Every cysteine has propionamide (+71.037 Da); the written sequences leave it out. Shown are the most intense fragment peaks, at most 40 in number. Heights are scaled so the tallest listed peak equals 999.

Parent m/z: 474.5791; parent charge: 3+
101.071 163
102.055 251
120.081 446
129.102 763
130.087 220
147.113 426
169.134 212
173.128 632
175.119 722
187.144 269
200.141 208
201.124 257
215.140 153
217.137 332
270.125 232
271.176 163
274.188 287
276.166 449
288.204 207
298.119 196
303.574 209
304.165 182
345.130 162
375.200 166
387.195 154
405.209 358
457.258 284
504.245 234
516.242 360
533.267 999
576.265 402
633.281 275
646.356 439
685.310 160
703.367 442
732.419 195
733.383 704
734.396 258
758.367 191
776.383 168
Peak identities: 101.071 immonium Q | 102.055 immonium E | 175.119 y1 | 276.166 y2 | 387.195 y3-H2O | 405.209 y3 | 516.242 y4-NH3 | 533.267 y4 | 576.265 b6 | 646.356 y5 | 733.383 y6 | 758.367 b8-H2O | 776.383 b8
Candidates, best first:
#1 TKDSGSISLQETR (secure, 99%)
Molecular formula: C57H100N18O24
Mass error: -0.2 ppm
Matched intensity: 41%
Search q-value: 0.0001
Protein: non-specific serine/threonine protein kinase (SLK, G3X696)
Measured neutral mass: 1420.715 Da
Order not shown by the fragments: T1-S6

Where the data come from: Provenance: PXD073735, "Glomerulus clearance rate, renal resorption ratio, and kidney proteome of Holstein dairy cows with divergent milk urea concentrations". Sample origin: Bos taurus. Recorded for this sample: strain: German Holstein; material: kidney cortex and medulla; medium: total mixed ration, 15% crude protein. The protein sample was treated with trypsin for digestion. Source instrument: Q Exactive HF.